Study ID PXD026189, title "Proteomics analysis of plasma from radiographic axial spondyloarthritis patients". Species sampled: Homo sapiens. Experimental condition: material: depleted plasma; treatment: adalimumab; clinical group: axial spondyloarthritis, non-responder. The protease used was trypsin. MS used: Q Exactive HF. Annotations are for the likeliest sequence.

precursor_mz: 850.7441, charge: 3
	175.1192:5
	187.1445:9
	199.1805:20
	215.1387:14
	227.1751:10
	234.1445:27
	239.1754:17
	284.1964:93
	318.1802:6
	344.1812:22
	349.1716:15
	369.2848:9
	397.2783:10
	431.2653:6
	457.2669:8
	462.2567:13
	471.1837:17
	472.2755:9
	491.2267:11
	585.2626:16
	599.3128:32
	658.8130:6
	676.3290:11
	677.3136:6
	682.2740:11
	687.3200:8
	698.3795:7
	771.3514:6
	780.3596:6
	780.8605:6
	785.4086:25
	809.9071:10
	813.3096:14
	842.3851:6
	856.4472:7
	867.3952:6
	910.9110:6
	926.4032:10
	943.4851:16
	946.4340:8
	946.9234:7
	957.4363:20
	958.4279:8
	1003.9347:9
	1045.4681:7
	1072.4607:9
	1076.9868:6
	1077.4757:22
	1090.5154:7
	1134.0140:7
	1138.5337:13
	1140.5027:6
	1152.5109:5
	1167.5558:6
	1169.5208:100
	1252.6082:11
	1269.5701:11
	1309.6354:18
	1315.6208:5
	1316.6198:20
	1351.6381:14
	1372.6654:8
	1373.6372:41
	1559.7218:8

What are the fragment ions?
234.1445 → y2
349.1716 → y3
462.2567 → y4
599.3128 → y5
698.3795 → y6
785.4086 → y7
856.4472 → y8
943.4851 → y9
1090.5154 → y10
1316.6198 → y12
658.8130 → y12++
1373.6372 → y13
687.3200 → y13++
1559.7218 → y14
780.3596 → y14++
867.3952 → y16++
910.9110 → y17++
946.4340 → y18++
1003.9347 → y19++
1077.4757 → y20++
1134.0140 → y21++
284.1964 → b3
397.2783 → b4
1252.6082 → y12-CH4SO
1309.6354 → y13-CH4SO
771.3514 → y14-H2O++
1045.4681 → y20-CH4SO++
369.2848 → a4
199.1805 → int LL-CO
227.1751 → int LL
780.8605 → y14++ M+1

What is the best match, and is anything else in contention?
GLLIFDASSSWGPQ[+0.9840]M[+15.9949]SASVHLDSK
Certainty: highly likely

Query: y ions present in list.
y2, y3, y4, y5, y6, y7, y8, y9, y10, y12, y13, y14, y16, y17, y18, y19, y20 and y21.

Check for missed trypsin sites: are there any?
Zero.

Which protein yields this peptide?
Apolipoprotein B-100 (APOB, P04114), residues 1451 to 1474.

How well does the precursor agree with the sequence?
Theory gives m/z 850.7442; the error is then -0.1 ppm.